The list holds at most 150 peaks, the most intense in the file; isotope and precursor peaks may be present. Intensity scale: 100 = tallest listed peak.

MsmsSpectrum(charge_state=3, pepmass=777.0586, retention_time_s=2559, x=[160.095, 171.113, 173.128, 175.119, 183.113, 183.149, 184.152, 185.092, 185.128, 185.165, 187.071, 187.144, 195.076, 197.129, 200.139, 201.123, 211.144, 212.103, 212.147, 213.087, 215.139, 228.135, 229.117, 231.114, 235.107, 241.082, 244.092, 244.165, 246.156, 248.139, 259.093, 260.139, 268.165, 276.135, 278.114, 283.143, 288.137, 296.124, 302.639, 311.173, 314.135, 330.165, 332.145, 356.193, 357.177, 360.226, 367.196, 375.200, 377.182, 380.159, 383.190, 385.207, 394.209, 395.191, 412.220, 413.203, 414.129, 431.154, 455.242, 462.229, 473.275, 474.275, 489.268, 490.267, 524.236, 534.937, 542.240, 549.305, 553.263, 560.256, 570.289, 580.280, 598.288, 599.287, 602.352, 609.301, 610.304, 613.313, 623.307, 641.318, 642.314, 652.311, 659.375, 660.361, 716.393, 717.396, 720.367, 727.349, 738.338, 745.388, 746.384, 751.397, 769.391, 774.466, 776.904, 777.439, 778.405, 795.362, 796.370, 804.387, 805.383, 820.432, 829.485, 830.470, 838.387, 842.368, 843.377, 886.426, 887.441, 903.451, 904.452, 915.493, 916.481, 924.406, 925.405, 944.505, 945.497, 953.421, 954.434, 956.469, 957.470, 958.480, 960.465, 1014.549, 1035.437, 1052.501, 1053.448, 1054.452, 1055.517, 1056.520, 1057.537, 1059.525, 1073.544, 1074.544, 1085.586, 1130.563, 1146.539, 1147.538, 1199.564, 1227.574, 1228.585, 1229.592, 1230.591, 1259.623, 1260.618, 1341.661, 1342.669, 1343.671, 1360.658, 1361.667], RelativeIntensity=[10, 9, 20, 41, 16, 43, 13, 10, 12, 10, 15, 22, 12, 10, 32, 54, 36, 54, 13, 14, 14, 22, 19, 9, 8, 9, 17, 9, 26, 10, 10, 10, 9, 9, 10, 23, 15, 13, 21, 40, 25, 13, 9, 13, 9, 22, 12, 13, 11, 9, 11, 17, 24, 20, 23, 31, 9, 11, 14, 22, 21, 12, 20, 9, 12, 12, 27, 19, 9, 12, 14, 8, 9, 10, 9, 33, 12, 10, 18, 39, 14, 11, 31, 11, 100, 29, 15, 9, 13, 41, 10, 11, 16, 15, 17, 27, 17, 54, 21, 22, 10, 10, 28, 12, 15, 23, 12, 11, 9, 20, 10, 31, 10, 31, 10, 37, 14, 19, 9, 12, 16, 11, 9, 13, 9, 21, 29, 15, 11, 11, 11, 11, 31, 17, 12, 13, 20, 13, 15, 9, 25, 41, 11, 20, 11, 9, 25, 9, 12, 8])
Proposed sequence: ETTVEVPNVTWEDIGGLENVK, secure
Theoretical neutral mass: 2328.1485 Da
Precursor mass error: +2.3 ppm
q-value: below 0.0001
Neutral mass: 2328.154 Da
Order not fixed by the main ion series: E1-T3, V4-E5, V6-V9, N19-K21
Peaks accounted for: [(716.393, "y7"), (311.173, "int. VPN"), (641.318, "b6-H2O"), (944.505, "y9"), (413.203, "b4-H2O"), (1073.544, "y10"), (659.375, "y6"), (717.396, "y7 M+1"), (829.485, "y8"), (542.240, "b5-H2O"), (314.135, "b3-H2O"), (1342.669, "y12-H2O"), (412.220, "int. PNVT"), (360.226, "y3"), (228.135, "int. IGG"), (1259.623, "y11"), (489.268, "y4"), (1074.544, "y10 M+1"), (213.087, "b2-H2O"), (330.165, "int. TVE"), (560.256, "b5"), (1360.658, "y12"), (1260.618, "y11 M+1"), (431.154, "int. WED"), (1056.520, "y10-NH3"), (1055.517, "y10-H2O"), (357.177, "int. LEN"), (602.352, "y5"), (1343.671, "y12-H2O M+1"), (332.145, "b3"), (490.267, "y4 M+1"), (1361.667, "y12 M+1")]

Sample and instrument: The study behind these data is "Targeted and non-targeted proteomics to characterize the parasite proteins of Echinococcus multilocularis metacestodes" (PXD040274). The sample was prepared from Echinococcus multilocularis. The sample: material: metacestode vesicle tissue; method: nanoLC C18, Q Exactive, data-dependent label-free. Proteins were cut into peptides with trypsin. MS/MS fragmentation: HCD.